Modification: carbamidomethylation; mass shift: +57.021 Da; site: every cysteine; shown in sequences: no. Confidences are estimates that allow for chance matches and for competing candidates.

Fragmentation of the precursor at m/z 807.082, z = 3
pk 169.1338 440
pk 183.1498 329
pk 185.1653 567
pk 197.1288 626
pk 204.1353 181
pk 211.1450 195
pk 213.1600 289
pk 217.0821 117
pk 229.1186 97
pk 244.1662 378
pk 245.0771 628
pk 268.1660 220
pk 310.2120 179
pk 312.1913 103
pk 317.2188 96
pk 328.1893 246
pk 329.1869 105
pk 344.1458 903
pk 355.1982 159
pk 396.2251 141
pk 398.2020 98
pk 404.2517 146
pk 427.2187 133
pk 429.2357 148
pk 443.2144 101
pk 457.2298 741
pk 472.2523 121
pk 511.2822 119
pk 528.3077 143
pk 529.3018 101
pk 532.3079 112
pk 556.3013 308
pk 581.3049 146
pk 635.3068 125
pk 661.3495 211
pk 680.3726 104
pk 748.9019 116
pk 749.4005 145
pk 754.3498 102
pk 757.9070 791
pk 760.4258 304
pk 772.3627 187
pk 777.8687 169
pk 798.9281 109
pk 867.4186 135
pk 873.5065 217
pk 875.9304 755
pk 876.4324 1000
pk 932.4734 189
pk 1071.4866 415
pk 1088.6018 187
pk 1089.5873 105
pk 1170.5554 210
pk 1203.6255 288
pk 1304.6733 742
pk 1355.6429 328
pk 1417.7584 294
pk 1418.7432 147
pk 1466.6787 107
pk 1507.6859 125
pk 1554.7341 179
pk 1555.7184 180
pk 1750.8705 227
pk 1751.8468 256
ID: LVDEVIPVAQGQVGNQHFDEPK
Confidence in the match: confident
Modified residues: none
Chemical formula: C107H167N29O35
Monoisotopic mass: 2418.2179 Da
Order not shown by the fragments: L1-V2, P7-V8, A9-Q10, G11-Q12, G14-Q16, F18-E20, P21-K22
Fragment ions: 244.1662 -> y2 | 635.3068 -> y5 | 772.3627 -> y6 | 1071.4866 -> y9 | 1170.5554 -> y10 | 1355.6429 -> y12 | 1554.7341 -> y14 | 777.8687 -> y14++ | 1750.8705 -> y16 | 875.9304 -> y16++ | 932.4734 -> y17++ | 213.1600 -> b2 | 328.1893 -> b3 | 457.2298 -> b4 | 556.3013 -> b5 | 355.1982 -> y3-H2O | 754.3498 -> y6-H2O | 1466.6787 -> y13-NH3 | 867.4186 -> y16-NH3++ | 185.1653 -> a2 | 429.2357 -> a4 | 528.3077 -> a5 | 268.1660 -> int PVA | 344.1458 -> int VDE | 396.2251 -> int PVAQ | 443.2144 -> int VDEV | 581.3049 -> int PVAQGQ | 876.4324 -> y16++ M+1
Likely also present: VPITDNTIVEQSLGK, 2+, precursor 807.44. Ions: 197.1288 -> b2 | 204.1353 -> y2 | 310.2120 -> b3 | 317.2188 -> y3 | 404.2517 -> y4 | 532.3079 -> y5 | 661.3495 -> y6 | 760.4258 -> y7 | 873.5065 -> y8 | 1088.6018 -> y10 | 1203.6255 -> y11 | 1304.6733 -> y12 | 1417.7584 -> y13

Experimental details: Digestion of the proteins employed trypsin. MS2 fragmentation method: HCD.